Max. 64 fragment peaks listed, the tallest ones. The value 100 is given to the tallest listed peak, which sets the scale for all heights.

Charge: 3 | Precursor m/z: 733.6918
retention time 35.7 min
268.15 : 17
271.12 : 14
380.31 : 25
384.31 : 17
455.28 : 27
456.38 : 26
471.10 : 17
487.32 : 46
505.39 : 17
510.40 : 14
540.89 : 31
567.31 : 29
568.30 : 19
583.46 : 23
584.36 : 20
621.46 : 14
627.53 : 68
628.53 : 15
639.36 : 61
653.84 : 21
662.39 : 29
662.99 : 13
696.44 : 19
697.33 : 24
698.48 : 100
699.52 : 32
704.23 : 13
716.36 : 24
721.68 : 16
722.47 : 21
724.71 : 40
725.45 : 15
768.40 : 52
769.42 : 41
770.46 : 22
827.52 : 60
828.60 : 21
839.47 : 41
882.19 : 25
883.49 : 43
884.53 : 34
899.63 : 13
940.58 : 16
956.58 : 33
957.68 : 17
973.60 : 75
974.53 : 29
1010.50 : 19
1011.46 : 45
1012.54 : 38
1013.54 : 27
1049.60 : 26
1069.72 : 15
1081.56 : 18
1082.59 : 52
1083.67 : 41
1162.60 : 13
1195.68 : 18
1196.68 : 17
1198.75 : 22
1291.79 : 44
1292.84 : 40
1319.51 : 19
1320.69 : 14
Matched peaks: 973.60 y9, 487.32 y9²⁺, 271.12 b3, 940.58 b10, 662.39 b14²⁺, 956.58 b20²⁺, 621.46 y12-H2O²⁺, 567.31 b7-H2O, 697.33 b8-NH3, 505.39 b11-H2O²⁺, 540.89 b12-H2O²⁺, 827.52 b17²⁺ or b9, 974.53 y9 isotope
Matches: {"QAAADAGELLSAQPDSQNSGLR": "60%"}

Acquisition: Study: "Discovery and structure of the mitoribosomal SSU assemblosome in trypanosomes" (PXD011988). The sample derives from Trypanosoma brucei brucei TREU927. Proteins were subjected to digestion with trypsin. The mass spectrometer used for acquisition was LTQ Orbitrap Elite. MS2 resolution: low (0.5 m/z tolerance).